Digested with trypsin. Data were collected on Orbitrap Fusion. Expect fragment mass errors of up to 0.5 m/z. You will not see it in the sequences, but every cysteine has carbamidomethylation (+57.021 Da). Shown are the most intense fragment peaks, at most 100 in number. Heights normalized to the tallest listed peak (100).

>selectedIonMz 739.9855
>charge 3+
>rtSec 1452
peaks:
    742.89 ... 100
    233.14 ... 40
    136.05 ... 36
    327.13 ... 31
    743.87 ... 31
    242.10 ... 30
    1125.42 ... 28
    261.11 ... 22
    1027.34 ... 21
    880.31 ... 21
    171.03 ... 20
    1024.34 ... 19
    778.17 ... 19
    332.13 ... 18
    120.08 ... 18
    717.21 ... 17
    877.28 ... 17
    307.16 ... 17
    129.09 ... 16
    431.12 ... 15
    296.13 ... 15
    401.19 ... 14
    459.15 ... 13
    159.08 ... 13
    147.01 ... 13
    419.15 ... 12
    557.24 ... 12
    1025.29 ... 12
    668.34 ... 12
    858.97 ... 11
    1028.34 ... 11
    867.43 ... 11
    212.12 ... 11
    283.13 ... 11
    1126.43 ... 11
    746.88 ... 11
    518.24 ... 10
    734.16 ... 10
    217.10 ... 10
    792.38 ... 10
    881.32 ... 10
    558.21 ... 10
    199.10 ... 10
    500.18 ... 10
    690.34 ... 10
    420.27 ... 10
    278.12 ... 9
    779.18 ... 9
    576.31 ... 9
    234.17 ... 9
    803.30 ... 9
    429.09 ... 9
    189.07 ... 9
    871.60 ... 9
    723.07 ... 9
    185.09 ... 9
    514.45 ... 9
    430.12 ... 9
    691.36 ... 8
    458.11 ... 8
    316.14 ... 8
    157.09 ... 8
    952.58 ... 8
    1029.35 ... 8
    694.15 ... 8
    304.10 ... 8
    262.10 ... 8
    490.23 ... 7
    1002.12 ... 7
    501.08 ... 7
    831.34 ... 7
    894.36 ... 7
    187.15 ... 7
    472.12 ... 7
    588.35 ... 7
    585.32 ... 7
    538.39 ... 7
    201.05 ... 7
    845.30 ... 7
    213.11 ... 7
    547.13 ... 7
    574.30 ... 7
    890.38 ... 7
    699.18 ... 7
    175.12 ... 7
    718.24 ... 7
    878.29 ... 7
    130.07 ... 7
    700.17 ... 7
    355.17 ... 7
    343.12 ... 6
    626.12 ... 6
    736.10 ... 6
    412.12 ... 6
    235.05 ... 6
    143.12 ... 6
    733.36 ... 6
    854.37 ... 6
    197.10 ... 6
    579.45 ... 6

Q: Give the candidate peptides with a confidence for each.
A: ESPYASVPNDMFYCHLCK 0.99

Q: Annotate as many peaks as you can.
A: 742.89: y11^2+, 136.05: immonium Y, 1027.34: y7, 880.31: y6, 120.08: immonium F, 717.21: y5, 307.16: y2, 147.01: y1, 557.24: y4, 1028.34: y7 isotope, 217.10: b2, 792.38: y12^2+, 881.32: y6 isotope, 803.30: a8, 189.07: a2, 871.60: y14^2+, 694.15: y10^2+, 831.34: b8, 699.18: y5-H2O, 718.24: y5 isotope

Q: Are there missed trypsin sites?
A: Zero.